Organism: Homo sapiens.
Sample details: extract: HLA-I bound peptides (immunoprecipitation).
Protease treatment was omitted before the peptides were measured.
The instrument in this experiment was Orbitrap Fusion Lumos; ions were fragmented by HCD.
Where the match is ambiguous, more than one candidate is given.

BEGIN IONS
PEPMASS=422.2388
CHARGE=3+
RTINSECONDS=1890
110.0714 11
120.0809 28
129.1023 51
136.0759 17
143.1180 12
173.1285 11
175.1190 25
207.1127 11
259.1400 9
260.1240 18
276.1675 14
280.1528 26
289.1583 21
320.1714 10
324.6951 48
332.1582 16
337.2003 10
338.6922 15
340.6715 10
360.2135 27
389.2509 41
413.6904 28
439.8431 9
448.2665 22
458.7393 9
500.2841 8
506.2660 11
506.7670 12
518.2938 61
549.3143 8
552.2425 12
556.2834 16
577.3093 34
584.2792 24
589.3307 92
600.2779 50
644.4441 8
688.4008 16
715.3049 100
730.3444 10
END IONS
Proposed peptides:
* RYKEVAELTR [99%]
Molecular formula: C55H93N17O17
Share of listed intensity explained: 44%
Measured neutral mass: 1263.695 Da
Order not shown by the fragments: R1-Y2
Fragment matches:
ion	m/z
y1	175.1190
y2	276.1675
y3	389.2509
y4	518.2938
y5	589.3307
y6	688.4008
b2	320.1714
b3	448.2665
b4	577.3093
b4 2+	289.1583
b5 2+	338.6922
y2-NH3	259.1400
y4-H2O	500.2841
b4-H2O 2+	280.1528
a4	549.3143
imm(Y)	136.0759